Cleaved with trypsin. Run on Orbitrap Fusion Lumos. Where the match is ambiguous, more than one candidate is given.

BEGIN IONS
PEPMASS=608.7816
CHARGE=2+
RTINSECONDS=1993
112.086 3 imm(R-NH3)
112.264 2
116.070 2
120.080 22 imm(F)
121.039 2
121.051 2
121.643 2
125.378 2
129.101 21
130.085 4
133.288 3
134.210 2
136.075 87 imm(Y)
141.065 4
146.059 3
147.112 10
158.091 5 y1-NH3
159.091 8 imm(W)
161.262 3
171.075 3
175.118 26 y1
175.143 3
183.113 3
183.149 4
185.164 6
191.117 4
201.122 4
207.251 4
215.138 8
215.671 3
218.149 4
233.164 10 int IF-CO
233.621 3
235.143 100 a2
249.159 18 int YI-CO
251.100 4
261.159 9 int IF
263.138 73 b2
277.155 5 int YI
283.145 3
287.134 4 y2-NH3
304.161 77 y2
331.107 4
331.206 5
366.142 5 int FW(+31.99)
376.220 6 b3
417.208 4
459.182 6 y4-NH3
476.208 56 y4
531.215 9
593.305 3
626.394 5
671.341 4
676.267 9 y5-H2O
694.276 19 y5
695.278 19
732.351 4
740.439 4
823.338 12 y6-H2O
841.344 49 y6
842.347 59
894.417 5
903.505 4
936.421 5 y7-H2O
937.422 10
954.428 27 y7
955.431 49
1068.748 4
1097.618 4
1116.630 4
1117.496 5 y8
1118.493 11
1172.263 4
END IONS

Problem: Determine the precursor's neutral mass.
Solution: Using (m/z − 1.00728) × 2, the mass is 1215.549 Da.

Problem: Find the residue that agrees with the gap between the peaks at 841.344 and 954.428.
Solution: Subtraction gives 113.084, which matches the residue mass of leucine or isoleucine (L/I) (113.084).

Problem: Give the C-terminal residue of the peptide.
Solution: Arginine, written R.

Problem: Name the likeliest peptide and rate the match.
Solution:
- VYIFW(+31.99)GDER - 90%

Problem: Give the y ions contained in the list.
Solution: y1, y2, y4, y5, y6, y7 and y8.